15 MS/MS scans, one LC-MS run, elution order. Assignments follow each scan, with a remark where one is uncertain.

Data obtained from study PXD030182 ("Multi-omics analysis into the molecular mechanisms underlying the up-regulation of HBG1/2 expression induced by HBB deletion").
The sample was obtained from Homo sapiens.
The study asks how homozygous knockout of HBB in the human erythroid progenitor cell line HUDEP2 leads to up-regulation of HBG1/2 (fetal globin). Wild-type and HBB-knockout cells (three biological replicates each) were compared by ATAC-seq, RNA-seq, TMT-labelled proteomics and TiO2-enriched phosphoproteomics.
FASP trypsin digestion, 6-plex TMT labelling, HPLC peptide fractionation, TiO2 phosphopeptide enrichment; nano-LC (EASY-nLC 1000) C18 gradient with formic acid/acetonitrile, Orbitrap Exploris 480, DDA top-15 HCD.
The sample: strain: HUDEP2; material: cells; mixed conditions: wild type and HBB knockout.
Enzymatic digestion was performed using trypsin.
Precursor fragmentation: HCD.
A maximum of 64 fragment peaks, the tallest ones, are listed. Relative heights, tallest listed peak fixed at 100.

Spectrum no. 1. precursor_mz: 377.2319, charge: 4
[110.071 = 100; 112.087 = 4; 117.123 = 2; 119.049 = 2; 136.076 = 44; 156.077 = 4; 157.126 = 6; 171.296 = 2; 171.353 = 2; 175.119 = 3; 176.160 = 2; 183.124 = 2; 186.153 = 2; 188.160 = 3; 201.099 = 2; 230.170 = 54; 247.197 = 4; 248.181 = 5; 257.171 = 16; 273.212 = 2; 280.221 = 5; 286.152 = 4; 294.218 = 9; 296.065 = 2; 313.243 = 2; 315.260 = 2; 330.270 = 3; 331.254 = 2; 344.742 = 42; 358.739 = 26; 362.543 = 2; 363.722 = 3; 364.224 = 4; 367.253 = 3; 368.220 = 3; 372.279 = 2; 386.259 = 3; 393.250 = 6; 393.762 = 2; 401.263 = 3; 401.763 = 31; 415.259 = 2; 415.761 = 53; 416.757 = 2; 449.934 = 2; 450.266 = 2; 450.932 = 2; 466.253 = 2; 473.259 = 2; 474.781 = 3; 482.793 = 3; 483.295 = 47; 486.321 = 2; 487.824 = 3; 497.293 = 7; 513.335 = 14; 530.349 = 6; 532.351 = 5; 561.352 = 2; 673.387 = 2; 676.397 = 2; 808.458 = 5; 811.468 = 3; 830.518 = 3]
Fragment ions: nothing assigned
Top hit: none found

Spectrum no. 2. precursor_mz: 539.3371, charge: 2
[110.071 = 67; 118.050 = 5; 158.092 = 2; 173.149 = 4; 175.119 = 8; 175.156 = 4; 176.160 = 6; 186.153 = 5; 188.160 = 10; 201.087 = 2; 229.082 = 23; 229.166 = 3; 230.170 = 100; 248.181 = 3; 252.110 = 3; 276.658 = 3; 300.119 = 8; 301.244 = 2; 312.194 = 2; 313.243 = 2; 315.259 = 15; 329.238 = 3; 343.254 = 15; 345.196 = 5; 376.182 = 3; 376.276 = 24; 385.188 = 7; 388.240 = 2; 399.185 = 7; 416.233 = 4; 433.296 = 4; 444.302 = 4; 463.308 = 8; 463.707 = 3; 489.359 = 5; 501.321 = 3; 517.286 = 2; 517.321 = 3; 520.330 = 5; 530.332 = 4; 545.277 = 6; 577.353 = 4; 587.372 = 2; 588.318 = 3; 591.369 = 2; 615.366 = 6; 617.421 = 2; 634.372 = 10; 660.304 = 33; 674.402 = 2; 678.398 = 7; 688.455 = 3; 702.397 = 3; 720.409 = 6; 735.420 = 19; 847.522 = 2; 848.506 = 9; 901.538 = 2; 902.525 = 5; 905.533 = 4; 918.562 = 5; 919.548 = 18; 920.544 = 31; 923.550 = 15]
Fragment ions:
376.28,y1
463.31,y2
520.33,y3
591.37,y4
678.40,y5
735.42,y6
343.25,b1
615.37,b5
702.40,b6
315.26,a1
587.37,a5
674.40,a6
530.33,parent-H2O++
230.17,cleaved tag
Top hit: [+229.1629]-LGSAGSK[+229.1629] (very likely)

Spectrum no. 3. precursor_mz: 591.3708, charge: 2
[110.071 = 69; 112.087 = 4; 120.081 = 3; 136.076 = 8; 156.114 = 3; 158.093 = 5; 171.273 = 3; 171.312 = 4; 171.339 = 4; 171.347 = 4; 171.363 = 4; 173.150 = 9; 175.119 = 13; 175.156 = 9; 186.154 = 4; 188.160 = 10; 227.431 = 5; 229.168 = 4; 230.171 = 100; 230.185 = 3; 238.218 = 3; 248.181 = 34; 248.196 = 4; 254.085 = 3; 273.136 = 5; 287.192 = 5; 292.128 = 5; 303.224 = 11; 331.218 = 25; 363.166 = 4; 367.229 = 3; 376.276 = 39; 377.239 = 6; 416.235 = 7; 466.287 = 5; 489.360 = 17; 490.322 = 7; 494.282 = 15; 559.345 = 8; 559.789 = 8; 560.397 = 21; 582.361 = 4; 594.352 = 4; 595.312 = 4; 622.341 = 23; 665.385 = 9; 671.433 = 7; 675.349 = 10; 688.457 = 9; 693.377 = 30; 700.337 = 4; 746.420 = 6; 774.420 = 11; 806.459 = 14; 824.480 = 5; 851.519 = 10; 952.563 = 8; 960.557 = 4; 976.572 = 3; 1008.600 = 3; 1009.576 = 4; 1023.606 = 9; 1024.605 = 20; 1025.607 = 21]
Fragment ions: nothing assigned
Top hit: no peptide assigned

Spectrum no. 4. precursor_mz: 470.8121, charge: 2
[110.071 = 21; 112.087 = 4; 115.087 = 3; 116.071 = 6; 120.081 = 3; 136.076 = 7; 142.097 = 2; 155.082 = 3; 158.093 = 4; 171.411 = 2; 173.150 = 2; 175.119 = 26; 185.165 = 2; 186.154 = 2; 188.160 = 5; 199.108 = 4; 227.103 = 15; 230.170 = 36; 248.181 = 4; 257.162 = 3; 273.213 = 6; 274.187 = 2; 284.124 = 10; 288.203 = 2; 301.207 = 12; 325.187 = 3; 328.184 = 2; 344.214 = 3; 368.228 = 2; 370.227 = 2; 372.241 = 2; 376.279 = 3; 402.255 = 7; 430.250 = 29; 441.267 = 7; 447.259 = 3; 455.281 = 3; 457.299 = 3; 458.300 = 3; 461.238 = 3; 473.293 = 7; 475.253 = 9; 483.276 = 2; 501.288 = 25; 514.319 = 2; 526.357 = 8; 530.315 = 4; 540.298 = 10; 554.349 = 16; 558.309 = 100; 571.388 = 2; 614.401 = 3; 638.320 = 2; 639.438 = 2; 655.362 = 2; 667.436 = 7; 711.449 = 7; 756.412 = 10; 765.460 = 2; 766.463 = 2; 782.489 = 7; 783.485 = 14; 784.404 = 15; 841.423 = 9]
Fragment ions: nothing assigned
Top hit: unidentified

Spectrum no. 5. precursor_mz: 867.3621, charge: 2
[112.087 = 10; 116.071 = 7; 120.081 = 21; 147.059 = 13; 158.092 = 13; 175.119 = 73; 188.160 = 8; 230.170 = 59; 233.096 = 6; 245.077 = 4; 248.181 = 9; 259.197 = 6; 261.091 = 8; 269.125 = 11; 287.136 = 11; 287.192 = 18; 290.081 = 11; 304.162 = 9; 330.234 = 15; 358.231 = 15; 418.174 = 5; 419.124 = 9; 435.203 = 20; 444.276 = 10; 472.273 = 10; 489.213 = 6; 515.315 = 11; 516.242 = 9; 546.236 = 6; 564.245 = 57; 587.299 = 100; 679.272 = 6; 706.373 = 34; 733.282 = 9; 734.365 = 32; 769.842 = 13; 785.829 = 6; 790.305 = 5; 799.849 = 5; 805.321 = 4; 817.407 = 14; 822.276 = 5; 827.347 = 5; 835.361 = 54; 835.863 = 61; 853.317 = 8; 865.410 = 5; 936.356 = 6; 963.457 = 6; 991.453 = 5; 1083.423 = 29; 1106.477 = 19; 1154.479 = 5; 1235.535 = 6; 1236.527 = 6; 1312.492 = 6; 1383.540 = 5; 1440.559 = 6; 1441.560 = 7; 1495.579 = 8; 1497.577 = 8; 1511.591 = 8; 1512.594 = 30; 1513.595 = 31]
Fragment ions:
175.12,y1
304.16,y2
435.20,y3
564.25,y4
679.27,y5
853.32,y6
287.19,b1
358.23,b2
472.27,b3
587.30,b4
734.37,b5
158.09,y1-NH3
287.14,y2-NH3
418.17,y3-NH3
546.24,y4-H2O
936.36,y7-CH4SO
1083.42,y8-CH4SO
1312.49,y10-CH4SO
1383.54,y11-CH4SO
817.41,b6-CH4SO
991.45,b7-CH4SO
1106.48,b8-CH4SO
259.20,a1
330.23,a2
444.28,a3
706.37,a5
835.36,parent-CH4SO++
233.10,int EM-CO
245.08,int DE
261.09,int EM
290.08,int C[+71.0371]D
419.12,int C[+71.0371]DE
112.09,imm R-NH3
120.08,imm F
230.17,cleaved tag
835.86,parent-CH4SO++ M+1
Top hit: [+229.1629]-GANDFM[+15.9949]C[+71.0371]DEMER (very likely)

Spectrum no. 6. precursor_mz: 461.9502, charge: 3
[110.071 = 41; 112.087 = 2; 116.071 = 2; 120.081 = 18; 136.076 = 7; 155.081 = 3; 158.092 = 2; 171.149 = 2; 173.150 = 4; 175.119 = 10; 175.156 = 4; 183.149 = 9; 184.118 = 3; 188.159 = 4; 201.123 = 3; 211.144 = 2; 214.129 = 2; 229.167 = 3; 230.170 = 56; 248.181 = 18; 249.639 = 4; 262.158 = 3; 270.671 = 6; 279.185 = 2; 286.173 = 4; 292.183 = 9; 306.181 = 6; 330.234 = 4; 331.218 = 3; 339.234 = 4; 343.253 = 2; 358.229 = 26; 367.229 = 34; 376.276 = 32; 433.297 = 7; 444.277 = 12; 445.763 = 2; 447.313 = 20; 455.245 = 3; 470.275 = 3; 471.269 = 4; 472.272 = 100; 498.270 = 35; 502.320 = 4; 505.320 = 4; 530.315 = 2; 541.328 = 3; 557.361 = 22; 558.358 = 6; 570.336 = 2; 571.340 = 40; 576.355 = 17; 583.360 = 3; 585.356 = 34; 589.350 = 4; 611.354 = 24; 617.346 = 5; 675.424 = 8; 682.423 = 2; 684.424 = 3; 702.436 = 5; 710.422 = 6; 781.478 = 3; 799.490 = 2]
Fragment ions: nothing assigned
Top hit: none found

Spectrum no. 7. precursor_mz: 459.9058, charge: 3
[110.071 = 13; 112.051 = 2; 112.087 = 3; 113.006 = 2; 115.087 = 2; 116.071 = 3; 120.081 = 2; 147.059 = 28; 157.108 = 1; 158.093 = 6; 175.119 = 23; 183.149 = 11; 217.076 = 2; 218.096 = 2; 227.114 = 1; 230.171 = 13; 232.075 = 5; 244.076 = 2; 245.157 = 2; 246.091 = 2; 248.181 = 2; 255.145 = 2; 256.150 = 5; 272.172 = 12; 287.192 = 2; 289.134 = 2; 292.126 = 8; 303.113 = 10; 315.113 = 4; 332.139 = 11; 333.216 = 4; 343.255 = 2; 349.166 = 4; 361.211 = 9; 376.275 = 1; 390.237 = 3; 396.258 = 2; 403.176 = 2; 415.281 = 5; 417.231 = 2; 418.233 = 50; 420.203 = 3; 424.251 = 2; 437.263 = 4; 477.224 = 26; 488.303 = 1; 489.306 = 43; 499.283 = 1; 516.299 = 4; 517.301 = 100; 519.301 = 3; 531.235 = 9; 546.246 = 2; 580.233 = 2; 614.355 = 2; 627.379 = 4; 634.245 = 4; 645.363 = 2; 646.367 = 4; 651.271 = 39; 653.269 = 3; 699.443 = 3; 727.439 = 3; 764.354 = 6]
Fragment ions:
175.12,y1
349.17,y2
420.20,y3
477.22,y4
651.27,y5
764.35,y6
361.21,b1
418.23,b2
517.30,b3
614.36,b4
727.44,b5
157.11,y1-H2O
158.09,y1-NH3
332.14,y2-NH3
403.18,y3-NH3
634.25,y5-NH3
333.22,a1
390.24,a2
489.31,a3
699.44,a5
218.10,int AC[+71.0371]-CO
232.08,int C[+71.0371]G
246.09,int AC[+71.0371]
303.11,int C[+71.0371]GA
112.09,imm R-NH3
230.17,cleaved tag
Top hit: [+229.1629]-MGVPIC[+71.0371]GAC[+71.0371]R (very likely)

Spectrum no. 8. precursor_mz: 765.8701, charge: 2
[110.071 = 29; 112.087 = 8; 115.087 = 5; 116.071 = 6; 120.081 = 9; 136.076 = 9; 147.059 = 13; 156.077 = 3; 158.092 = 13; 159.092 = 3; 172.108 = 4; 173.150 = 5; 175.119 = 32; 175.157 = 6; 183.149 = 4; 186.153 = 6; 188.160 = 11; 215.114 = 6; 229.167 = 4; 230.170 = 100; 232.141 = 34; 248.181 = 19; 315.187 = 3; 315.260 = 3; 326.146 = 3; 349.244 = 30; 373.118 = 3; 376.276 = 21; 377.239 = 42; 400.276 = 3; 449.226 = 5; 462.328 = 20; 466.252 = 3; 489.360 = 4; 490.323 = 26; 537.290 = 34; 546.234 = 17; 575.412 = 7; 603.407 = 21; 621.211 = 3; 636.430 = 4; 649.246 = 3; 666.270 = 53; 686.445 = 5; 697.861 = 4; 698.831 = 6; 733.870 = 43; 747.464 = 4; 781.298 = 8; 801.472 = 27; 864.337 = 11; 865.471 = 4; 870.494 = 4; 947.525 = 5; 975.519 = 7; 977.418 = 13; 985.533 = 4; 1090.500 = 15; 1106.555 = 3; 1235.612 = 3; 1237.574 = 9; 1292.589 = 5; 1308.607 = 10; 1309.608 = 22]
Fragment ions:
175.12,y1
232.14,y2
666.27,y5
781.30,y6
377.24,b1
490.32,b2
603.41,b3
865.47,b5
158.09,y1-NH3
215.11,y2-NH3
649.25,y5-NH3
864.34,y7-CH4SO
977.42,y8-CH4SO
1090.50,y9-CH4SO
686.45,b4-CH4SO
801.47,b5-CH4SO
975.52,b6-CH4SO
1106.56,b7-CH4SO
349.24,a1
462.33,a2
575.41,a3
733.87,parent-CH4SO++
112.09,imm R-NH3
120.08,imm F
230.17,cleaved tag
Top hit: [+229.1629]-FILM[+15.9949]DC[+71.0371]MEGR (very likely)

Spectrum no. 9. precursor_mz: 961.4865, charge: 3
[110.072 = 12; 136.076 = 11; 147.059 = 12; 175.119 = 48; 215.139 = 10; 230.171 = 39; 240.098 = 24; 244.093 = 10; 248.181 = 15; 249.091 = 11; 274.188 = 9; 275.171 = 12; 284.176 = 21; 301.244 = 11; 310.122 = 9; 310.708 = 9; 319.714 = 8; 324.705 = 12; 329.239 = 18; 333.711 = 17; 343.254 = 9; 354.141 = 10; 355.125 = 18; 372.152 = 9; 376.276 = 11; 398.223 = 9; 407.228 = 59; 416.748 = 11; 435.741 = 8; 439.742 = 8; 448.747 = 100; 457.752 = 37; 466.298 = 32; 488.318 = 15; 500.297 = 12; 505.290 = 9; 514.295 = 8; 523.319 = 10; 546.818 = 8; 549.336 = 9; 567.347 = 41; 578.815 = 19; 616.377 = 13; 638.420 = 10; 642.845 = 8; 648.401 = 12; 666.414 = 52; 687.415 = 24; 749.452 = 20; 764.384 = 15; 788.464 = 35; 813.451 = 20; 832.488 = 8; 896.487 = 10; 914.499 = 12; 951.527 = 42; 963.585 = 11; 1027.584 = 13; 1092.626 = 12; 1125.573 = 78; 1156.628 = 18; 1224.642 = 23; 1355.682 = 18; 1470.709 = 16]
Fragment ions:
175.12,y1
274.19,y2
488.32,y4
616.38,y5
687.42,y6
788.46,y7
951.53,y8
1125.57,y9
1224.64,y10
1355.68,y11
1470.71,y12
329.24,b1
466.30,b2
567.35,b3
284.18,b3++
666.41,b4
333.71,b4++
813.45,b5
407.23,b5++
914.50,b6
457.75,b6++
1027.58,b7
514.30,b7++
1156.63,b8
578.82,b8++
642.85,b9++
764.38,b11++
549.34,b3-H2O
275.17,b3-H2O++
648.40,b4-H2O
324.71,b4-H2O++
749.45,b5-CH4SO
398.22,b5-H2O++
896.49,b6-H2O
448.75,b6-H2O++
963.59,b7-CH4SO
505.29,b7-H2O++
1092.63,b8-CH4SO
301.24,a1
638.42,a4
215.14,int TL
244.09,int QD
249.09,int M[+15.9949]T
372.15,int QQD
110.07,imm H
136.08,imm Y
230.17,cleaved tag
Top hit: [+229.1629]-VHTVM[+15.9949]TLEQQDMVC[+71.0371]YTAQTLVR (very likely)

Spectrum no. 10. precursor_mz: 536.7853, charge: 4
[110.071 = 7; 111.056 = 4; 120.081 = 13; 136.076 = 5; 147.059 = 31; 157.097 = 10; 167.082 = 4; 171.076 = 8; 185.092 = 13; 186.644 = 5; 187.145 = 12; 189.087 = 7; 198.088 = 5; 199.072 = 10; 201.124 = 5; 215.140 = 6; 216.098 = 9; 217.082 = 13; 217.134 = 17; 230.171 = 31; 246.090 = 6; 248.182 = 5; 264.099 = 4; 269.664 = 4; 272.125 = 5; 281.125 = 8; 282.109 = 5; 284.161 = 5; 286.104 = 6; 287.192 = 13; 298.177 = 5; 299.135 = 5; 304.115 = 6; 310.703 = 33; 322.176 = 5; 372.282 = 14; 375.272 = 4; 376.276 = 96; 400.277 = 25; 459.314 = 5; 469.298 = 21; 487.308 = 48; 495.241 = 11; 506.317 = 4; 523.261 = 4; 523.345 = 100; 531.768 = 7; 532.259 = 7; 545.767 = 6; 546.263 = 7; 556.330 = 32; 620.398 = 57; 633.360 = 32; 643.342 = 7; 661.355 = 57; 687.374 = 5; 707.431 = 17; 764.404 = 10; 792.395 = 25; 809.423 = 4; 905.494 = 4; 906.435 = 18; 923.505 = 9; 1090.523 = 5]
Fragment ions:
376.28,y1
523.35,y2
620.40,y3
310.70,y3++
707.43,y4
923.51,y6
287.19,b1
400.28,b2
487.31,b3
661.36,b4
792.40,b5
906.44,b6
506.32,y2-NH3
905.49,y6-H2O
469.30,b3-H2O
643.34,b4-H2O
1090.52,b8-H2O
372.28,a2
459.31,a3
633.36,a4
764.40,a5
157.10,int SP-CO
167.08,int SP-H2O
185.09,int SP
187.15,int TL-CO
189.09,int SE-CO
198.09,int NT-H2O
199.07,int SE-H2O
201.12,int IS
215.14,int TL
216.10,int NT
217.08,int SE
246.09,int MN
286.10,int SES-H2O
304.12,int SES
120.08,imm F
230.17,cleaved tag
Top hit: [+229.1629]-GISC[+71.0371]MNTTLSESPFK[+229.1629] (very likely)

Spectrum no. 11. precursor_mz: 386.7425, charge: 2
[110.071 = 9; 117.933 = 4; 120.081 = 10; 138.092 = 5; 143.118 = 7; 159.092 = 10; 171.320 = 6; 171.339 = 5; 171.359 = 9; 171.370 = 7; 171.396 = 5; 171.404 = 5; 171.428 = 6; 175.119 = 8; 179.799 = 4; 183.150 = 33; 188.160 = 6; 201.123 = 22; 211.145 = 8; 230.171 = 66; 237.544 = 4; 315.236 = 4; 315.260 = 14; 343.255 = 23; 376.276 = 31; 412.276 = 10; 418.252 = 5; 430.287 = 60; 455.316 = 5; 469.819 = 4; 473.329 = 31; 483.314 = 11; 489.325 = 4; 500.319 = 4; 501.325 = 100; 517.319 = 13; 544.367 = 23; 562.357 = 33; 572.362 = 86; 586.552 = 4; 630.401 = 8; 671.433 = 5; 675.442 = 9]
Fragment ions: nothing assigned
Top hit: unknown

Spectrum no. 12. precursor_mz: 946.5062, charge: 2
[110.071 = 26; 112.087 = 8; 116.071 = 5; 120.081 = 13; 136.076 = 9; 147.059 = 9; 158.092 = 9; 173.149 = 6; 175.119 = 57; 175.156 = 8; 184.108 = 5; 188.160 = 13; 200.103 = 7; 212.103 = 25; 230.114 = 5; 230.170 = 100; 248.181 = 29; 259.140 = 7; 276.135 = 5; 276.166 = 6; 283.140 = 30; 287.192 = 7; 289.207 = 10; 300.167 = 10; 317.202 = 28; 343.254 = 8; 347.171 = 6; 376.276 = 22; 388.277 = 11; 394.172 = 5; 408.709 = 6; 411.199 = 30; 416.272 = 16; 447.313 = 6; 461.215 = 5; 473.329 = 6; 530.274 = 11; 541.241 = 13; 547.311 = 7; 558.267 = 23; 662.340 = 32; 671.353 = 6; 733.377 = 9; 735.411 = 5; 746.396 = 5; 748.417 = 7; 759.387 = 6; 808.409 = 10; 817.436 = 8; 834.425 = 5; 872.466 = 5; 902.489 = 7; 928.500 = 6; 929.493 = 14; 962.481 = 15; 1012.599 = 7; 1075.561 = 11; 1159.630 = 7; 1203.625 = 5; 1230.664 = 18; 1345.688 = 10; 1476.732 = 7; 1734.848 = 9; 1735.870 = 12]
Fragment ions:
175.12,y1
746.40,y6
817.44,y7
1159.63,y10
1230.66,y11
1345.69,y12
1476.73,y13
317.20,b1
416.27,b2
547.31,b3
662.34,b4
733.38,b5
834.43,b6
962.48,b7
1075.56,b8
1203.63,b10
158.09,y1-NH3
289.21,a1
388.28,a2
112.09,imm R-NH3
230.17,cleaved tag
Top hit: [+229.1629]-SVMDATQIAGLNC[+71.0371]LR (very likely)

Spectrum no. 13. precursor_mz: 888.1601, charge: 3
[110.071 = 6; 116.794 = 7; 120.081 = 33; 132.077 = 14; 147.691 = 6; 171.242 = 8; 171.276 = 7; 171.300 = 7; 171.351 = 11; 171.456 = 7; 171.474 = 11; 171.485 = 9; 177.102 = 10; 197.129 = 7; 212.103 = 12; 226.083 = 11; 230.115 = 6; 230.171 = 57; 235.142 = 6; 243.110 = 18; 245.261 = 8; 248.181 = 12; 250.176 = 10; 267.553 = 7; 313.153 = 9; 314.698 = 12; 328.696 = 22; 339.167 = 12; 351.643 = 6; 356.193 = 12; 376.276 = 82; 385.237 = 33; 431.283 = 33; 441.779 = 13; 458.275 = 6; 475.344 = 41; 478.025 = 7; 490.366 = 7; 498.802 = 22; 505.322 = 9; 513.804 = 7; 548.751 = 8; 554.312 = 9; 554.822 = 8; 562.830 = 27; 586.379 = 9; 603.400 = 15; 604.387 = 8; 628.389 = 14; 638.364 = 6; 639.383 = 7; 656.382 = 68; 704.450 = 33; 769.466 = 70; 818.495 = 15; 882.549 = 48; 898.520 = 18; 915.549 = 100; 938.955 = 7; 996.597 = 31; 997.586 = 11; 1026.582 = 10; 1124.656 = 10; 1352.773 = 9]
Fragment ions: nothing assigned
Top hit: unknown

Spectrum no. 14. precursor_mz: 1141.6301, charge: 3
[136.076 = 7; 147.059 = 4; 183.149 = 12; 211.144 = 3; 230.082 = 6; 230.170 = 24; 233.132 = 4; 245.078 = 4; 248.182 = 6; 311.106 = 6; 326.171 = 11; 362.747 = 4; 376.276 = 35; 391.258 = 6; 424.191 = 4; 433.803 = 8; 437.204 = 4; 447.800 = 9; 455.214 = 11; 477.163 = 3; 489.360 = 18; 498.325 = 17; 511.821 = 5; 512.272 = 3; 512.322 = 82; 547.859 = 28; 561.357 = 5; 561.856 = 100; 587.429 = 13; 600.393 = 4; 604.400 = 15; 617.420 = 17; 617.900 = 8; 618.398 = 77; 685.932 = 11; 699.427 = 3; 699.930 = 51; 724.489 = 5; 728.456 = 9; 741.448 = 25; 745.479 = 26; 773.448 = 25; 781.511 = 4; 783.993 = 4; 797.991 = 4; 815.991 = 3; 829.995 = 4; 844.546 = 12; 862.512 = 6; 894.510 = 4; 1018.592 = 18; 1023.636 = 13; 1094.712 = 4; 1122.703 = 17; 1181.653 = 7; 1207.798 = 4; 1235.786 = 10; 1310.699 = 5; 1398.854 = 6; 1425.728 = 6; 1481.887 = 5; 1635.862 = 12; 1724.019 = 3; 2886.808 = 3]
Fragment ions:
376.28,y1
489.36,y2
617.42,y3
745.48,y4
844.55,y5
1018.59,y6
1181.65,y7
1310.70,y8
1425.73,y9
1635.86,y11
587.43,b1
724.49,b2
362.75,b2++
781.51,b3
391.26,b3++
447.80,b4++
1023.64,b5
512.32,b5++
1122.70,b6
561.86,b6++
1235.79,b7
618.40,b7++
1398.85,b8
699.93,b8++
773.45,b9++
830.00,b10++
894.51,b11++
600.39,y3-NH3
728.46,y4-NH3
1481.89,b9-CH4SO
1724.02,b11-CH4SO
1094.71,a6
1207.80,a7
183.15,int PI-CO
211.14,int PI
245.08,int DE
311.11,int YM[+15.9949]
326.17,int PID
424.19,int IYM[+15.9949]
455.21,int EPID
136.08,imm Y
230.17,cleaved tag
Top hit: [+229.1629]-K[+229.1629]HGLEVIYM[+15.9949]IEPIDEYC[+71.0371]VQQLK[+229.1629] (very likely)

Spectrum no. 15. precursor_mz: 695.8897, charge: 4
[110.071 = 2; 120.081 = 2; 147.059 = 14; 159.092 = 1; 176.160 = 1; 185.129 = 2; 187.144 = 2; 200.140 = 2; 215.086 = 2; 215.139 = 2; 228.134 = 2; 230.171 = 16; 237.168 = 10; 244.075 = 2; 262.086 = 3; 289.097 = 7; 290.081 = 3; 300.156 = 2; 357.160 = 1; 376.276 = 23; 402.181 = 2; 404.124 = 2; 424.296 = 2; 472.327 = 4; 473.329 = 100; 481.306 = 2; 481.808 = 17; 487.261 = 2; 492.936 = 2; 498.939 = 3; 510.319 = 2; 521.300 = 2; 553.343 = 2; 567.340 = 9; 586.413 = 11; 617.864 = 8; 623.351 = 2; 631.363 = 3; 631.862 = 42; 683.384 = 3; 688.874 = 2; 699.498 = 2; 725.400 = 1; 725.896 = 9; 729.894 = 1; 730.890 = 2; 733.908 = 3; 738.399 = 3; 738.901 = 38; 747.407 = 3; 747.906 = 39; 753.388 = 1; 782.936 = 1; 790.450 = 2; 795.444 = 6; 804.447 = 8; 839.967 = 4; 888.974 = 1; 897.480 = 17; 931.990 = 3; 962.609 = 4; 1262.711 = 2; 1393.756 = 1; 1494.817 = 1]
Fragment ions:
376.28,y1
473.33,y2
237.17,y2++
586.41,y3
699.50,y4
424.30,b3++
962.61,b4
481.81,b4++
510.32,b5++
567.34,b6++
1262.71,b7
631.86,b7++
1393.76,b8
1494.82,b9
747.91,b9++
804.45,b10++
839.97,b11++
897.48,b12++
623.35,b7-NH3++
688.87,b8-NH3++
738.90,b9-H2O++
795.44,b10-H2O++
888.97,b12-NH3++
185.13,int LA
187.14,int TL-CO
200.14,int NL-CO
215.14,int TL
228.13,int NL
262.09,int DC[+71.0371]-CO
289.10,int C[+71.0371]N
290.08,int DC[+71.0371]
300.16,int LAD
402.18,int C[+71.0371]NL
404.12,int DC[+71.0371]N
120.08,imm F
230.17,cleaved tag
Top hit: [+229.1629]-K[+229.1629]FLDGNEMTLADC[+71.0371]NLLPK[+229.1629] (very likely)